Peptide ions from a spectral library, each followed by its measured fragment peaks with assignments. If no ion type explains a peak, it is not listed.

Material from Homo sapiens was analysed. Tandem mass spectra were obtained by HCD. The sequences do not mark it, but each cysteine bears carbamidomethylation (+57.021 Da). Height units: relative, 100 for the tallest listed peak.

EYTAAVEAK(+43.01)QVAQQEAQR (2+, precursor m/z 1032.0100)
175.12 35 y1
265.12 7 a2
293.11 6 b2
303.18 19 y2
374.21 37 y3
376.15 19 b3-H2O
394.16 11 b3
447.19 25 b4-H2O
465.20 6 b4
503.26 35 y4
508.24 12 a5
518.23 35 b5-H2O
536.24 46 b5
617.29 28 b6-H2O
631.32 40 y5
635.31 35 b6
742.35 11 y6-NH3
746.34 16 b7-H2O
759.37 57 y6
764.34 17 b7
817.37 12 b8-H2O
830.41 100 y7
835.38 16 b8
929.48 59 y8
988.49 5 b9-H2O
989.47 12 b9-NH3
1006.49 14 b9
1023.49 13 prec-NH3++
1040.52 14 y9-NH3
1057.54 77 y9
1134.54 10 b10
1211.61 6 y10-NH3
1228.65 43 y10
1233.61 7 b11
1282.65 23 y11-NH3
1299.68 47 y11
1411.69 28 y12-NH3
1428.72 73 y12
1510.78 14 y13-NH3
1527.78 28 y13
1598.84 16 y14
Certainty: near certain